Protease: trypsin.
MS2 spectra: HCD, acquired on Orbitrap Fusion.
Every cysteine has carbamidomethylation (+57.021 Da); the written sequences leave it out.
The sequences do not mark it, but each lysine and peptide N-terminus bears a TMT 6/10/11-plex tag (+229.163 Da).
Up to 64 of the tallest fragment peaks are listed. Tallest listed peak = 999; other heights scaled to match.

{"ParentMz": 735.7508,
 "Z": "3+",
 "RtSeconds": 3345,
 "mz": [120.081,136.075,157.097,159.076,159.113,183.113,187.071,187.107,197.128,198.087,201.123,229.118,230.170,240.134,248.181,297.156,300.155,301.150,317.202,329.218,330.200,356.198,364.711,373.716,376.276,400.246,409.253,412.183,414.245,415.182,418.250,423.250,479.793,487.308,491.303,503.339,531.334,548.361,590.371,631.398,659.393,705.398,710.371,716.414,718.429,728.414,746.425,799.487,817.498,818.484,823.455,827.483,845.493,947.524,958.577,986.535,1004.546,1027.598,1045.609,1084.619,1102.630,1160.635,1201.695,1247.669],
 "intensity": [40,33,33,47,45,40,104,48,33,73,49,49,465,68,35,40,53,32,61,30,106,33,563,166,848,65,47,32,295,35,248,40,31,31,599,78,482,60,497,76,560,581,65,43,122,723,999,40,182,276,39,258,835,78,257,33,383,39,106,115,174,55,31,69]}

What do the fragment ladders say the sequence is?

The precursor's neutral mass is 2204.231 Da, given m/z 735.7508 and charge 3+.

From the C-terminus, the y series, with water plus one proton (19.018) as its origin:
y1 376.276: +357.258 = K(+229.16)
y2 491.303: +115.027 = D
y3 590.371: +99.068 = V
y4 705.398: +115.027 = D
y5 818.484: +113.086 = L/I
y6 947.524: +129.040 = E
y7 1004.546: +57.022 = G
y 1160.635: +156.089 = a gap that may be R, or G + V (this step gives no order)
y 1247.669: +87.034 = S
Last y ion to MH+: 957.57 = a stretch that the mass alone does not identify

b ladder, read from the N-terminal end, beginning with a proton (1.007):
b1 317.202: +316.195 = S with the terminal +229.16
b2 418.250: +101.048 = T
b3 531.334: +113.084 = L/I
b4 659.393: +128.059 = Q
b5 746.425: +87.032 = S
b6 845.493: +99.068 = V
b7 958.577: +113.084 = L/I
b8 1045.609: +87.032 = S
b9 1102.630: +57.021 = G
b10 1201.695: +99.065 = V

The matching peptide is STLQSVISGVGELDVDK; 2204.231 Da is its calculated mass. The ladders do not distinguish L from I.

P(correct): 99%
Peak assignments: 376.276 = y1, 491.303 = y2, 590.371 = y3, 705.398 = y4, 818.484 = y5, 947.524 = y6, 1004.546 = y7, 1160.635 = y9, 1247.669 = y10, 317.202 = b1, 418.250 = b2, 531.334 = b3, 659.393 = b4, 746.425 = b5, 845.493 = b6, 958.577 = b7, 1045.609 = b8, 1102.630 = b9, 1201.695 = b10, 986.535 = y7-18, 728.414 = b5-18, 827.483 = b6-18, 1027.598 = b8-18, 1084.619 = b9-18, 503.339 = a3, 631.398 = a4, 718.429 = a5, 817.498 = a6, 157.097 = internal GV, 159.076 = internal GE-28, 159.113 = internal SV-28, 183.113 = internal IS-18, 187.071 = internal GE, 187.107 = internal SV, 201.123 = internal IS, 229.118 = internal LD, 300.155 = internal GEL, 301.150 = internal SGVG, 415.182 = internal GELD, 230.170 = tag ion